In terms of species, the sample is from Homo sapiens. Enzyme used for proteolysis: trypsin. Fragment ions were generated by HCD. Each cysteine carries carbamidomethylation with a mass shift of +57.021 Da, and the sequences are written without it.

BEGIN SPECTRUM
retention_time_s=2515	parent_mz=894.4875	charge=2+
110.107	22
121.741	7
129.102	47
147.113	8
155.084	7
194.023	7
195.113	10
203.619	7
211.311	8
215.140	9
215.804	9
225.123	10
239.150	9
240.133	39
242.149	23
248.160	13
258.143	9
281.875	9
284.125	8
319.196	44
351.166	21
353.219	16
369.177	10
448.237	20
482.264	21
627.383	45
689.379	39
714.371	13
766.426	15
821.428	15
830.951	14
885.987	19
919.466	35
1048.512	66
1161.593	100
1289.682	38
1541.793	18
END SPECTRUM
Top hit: KEIQKLETELQEATK 99%
Modified residues: none | Theoretical neutral mass: 1786.9676 Da | Error: -4.0 ppm | Matched intensity: 71% | Backbone bonds with an ion: 10 of 14 | Protein's organism: Homo sapiens | Order taken from the database: K1-E2, I3-Q4, T8-E9, L10-Q11
What each peak is:
- 129.10: y1-H2O
- 147.11: y1
- 240.13: b2-H2O
- 242.15: int IQ
- 248.16: y2
- 258.14: b2
- 319.20: y3
- 353.22: b3-H2O
- 448.24: y4
- 482.26: b4-NH3
- 627.38: b5
- 689.38: y6
- 821.43: b14++
- 919.47: y8
- 1048.51: y9
- 1161.59: y10
- 1289.68: y11